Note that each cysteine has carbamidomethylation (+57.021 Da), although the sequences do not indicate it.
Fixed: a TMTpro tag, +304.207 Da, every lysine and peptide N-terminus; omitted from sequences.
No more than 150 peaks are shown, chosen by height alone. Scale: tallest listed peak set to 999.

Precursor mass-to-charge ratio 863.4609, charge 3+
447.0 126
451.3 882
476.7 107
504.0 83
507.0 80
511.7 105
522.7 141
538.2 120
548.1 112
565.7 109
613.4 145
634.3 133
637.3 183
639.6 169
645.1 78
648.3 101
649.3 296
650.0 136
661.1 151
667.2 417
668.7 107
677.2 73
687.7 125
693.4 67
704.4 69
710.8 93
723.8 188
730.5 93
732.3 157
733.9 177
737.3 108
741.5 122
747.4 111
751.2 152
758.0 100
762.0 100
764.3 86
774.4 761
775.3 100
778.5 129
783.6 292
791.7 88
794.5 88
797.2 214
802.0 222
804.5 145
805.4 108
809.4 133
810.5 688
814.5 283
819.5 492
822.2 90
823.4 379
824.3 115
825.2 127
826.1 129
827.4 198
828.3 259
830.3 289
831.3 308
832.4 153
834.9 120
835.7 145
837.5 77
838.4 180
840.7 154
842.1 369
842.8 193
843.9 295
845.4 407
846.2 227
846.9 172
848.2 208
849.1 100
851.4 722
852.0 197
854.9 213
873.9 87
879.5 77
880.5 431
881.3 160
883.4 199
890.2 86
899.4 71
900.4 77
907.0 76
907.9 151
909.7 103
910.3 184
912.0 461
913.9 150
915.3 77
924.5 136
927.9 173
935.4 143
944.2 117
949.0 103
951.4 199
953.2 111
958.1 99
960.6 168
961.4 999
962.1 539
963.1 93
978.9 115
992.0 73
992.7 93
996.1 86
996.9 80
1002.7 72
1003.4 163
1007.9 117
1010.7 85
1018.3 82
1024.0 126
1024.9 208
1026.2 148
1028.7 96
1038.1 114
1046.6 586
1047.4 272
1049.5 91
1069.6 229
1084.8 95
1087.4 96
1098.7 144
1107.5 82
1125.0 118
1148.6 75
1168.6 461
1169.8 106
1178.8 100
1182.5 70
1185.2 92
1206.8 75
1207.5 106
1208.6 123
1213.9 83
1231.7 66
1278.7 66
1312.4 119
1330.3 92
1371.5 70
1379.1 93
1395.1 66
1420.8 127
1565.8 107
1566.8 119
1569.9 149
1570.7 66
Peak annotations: 451.3 is y1 +K, 538.2 is y2 +S, 667.2 is y3 +T[Formyl], 823.4 is y5 +GV, 880.5 is y6 +G, 1420.8 is y12, 774.4 is b5, 1168.6 is b9, 1566.8 is b13, 819.5 is b14 2+ +A, 883.4 is b16 2+ +AG, 912.0 is b17 2+ +G, 961.4 is b18 2+ +V, 1026.2 is b19 2+ +T[Formyl], 810.5 is b14-H2O 2+, 1069.6 is b20 2+ or a8, 775.3 is b5 iso1, 824.3 is y5 iso1, 881.3 is y6 iso1
Shortlist:
1) AAPTEPPEAPEATAAGGVT[Formyl]SK: fair, 80%
2) AAPTEPPEAPEATAAGGVTS[Formyl]K: speculative, 10%
Protein match: Triokinase/FMN cyclase (Tkfc, Q8VC30)
Organism: Mus musculus
Precursor neutral mass: 2587.361 Da

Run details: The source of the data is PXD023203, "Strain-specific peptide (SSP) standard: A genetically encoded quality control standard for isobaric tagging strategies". The sample under study is from Mus musculus. Mouse liver proteins digested with trypsin, peptides labelled with TMTpro 16-plex, pooled 1:1 across channels, C18 SPE; Orbitrap Eclipse LC-MS with hrMS2, SPS-MS3 or RTS-MS3 acquisition, with or without FAIMS. Sample conditions: material: liver; mixed channels: liver from 8 mouse strains (129S1/SvImJ, A/J, C57BL/6J, CAST/EiJ, NOD/ShiLtJ, NZO/HlLtJ, PWK/PhJ, WSB/EiJ). Digestion protease: trypsin. Acquisition: CID on Orbitrap Eclipse. Fragment masses are of low resolution, good to about 0.5 m/z.